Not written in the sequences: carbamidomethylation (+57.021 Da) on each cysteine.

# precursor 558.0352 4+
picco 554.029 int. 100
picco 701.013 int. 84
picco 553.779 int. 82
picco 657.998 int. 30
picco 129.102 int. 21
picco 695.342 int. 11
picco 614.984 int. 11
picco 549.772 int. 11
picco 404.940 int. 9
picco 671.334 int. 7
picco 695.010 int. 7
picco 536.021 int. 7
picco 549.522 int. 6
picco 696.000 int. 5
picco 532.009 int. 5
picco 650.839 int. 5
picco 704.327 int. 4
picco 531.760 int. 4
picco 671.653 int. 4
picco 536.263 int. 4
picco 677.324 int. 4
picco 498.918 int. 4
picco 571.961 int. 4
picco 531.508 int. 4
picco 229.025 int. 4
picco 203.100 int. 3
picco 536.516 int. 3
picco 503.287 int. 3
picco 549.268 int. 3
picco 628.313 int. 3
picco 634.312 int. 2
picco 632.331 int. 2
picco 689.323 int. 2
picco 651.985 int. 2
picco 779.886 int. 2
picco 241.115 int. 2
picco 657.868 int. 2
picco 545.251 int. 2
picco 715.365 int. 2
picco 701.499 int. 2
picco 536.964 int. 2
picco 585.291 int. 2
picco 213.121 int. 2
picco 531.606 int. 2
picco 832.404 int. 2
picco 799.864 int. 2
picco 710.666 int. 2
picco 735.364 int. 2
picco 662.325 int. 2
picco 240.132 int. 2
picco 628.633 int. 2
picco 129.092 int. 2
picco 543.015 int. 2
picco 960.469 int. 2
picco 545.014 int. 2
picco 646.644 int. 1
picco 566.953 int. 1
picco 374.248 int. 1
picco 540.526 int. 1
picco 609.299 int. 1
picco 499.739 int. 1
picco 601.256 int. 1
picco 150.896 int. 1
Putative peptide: KEEERQEALRQAEEERKA 0.99
Mods: none | Elemental formula: C90H153N31O35 | Error: -1.3 ppm | Bonds covered: 12 of 17 | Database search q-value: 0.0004 | Source protein: Complexin-1 (CPLX1, O14810) | Observed mass: 2228.112 Da | Order taken from the database: R5-Q6, A8-R10, A12-E13, K17-A18
Fragment assignments: 554.029: precursor-NH3 4+ isotope, 701.013: y17 3+, 553.779: precursor-NH3 4+, 657.998: y16 3+, 614.984: y15 3+, 549.772: y9-H2O 2+, 671.334: b16 3+, 650.839: y11 2+, 571.961: y14 3+, 503.287: y4, 632.331: y5, 241.115: b2-NH3, 715.365: y12 2+, 832.404: y7, 240.132: b2-H2O, 960.469: y8, 374.248: y3

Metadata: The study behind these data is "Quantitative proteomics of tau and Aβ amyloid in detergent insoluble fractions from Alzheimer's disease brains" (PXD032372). Taxon: Homo sapiens. Experimental condition: material: frontal cortex; clinical group: Alzheimer's disease. The protease used was Lys-N. Acquired on Orbitrap Eclipse with HCD.